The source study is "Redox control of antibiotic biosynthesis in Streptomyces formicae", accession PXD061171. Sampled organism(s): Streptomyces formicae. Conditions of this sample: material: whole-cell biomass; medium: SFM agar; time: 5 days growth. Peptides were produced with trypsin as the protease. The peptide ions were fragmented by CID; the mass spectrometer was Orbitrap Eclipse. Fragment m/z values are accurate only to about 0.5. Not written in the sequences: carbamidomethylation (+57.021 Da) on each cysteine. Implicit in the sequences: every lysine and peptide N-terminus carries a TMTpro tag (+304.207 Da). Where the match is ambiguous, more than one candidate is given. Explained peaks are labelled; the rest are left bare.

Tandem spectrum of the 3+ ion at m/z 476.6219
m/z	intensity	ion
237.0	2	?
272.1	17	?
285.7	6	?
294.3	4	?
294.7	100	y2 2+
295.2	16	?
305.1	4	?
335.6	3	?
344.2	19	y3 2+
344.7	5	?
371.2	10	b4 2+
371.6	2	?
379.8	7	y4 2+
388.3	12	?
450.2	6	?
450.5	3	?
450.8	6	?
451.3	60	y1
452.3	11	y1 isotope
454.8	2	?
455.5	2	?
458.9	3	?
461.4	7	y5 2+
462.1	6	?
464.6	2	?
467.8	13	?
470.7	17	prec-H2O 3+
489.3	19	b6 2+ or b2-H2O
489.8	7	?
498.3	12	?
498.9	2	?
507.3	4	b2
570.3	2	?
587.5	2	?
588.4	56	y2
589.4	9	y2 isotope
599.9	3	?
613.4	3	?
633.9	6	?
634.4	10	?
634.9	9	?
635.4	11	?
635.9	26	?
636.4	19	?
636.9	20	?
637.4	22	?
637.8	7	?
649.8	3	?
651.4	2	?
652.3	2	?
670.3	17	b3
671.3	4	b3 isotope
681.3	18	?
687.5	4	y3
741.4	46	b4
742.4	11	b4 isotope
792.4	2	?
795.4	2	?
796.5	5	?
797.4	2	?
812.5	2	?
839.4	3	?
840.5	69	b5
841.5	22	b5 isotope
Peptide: TTYAVHK (confidence 99%)
Molecular formula: C53[13C]14H108N12[15N]4O17
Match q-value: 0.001
Precursor neutral mass: 1426.844 Da
Order not fixed by the main ion series: T1-T2